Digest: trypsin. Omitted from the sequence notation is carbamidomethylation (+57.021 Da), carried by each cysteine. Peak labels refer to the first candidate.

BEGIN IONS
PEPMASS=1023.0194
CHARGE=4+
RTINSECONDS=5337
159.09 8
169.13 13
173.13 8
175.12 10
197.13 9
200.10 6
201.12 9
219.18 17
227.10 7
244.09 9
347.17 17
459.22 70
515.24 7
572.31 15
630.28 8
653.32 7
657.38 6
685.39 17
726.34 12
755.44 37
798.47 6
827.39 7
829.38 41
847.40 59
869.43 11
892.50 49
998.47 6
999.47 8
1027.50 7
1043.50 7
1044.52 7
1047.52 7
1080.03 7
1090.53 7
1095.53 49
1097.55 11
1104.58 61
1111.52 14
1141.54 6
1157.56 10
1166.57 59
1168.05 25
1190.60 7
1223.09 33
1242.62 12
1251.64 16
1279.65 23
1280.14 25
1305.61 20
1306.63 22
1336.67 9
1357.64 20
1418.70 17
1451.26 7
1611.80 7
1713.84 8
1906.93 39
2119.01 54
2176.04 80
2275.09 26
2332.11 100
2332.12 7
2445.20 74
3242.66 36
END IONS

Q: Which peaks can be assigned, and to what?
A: y1 +R (175.12), y6 (755.44), y7 +H (892.50), y9 +PD (1104.58), y10 +F (1251.64), y13 +CSL (1611.80), y16 +GHT (1906.93), y18 +PD (2119.01), y19 +G (2176.04), y20 +V (2275.09), y21 +G (2332.11), y21(2+) (1166.57), y22 +L (2445.20), y22(2+) (1223.09), y23(2+) +I (1279.65), y29 (3242.66), b2 +QA (200.10), b3 +F (347.17), b8 (847.40), b10 +PV (1043.50), b11 +F (1190.60), b12 +D (1305.61), b13 +L (1418.70), y21-H2O(2+) (1157.56), b8-H2O (829.38), internal PV-CO (169.13), internal SI-CO (173.13), internal PV (197.13), internal SI (201.12), internal PVFD (459.22), internal PVFDLL (685.39)

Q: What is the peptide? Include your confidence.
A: QAFQGDSIPVFDLLILGVGPDGHTCSLFPDHPLLQER (0.98)

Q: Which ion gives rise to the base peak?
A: m/z 2332.11 represents y21, namely the last 21 residues (GVGPDGHTCSLFPDHPLLQER), charge 1+.

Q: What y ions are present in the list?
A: y1, y6, y7, y9, y10, y13, y16, y18, y19, y20, y21, y22, y23 and y29.

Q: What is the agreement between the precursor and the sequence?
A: Taking 1023.0189 as the calculated m/z, the error equals +0.5 ppm.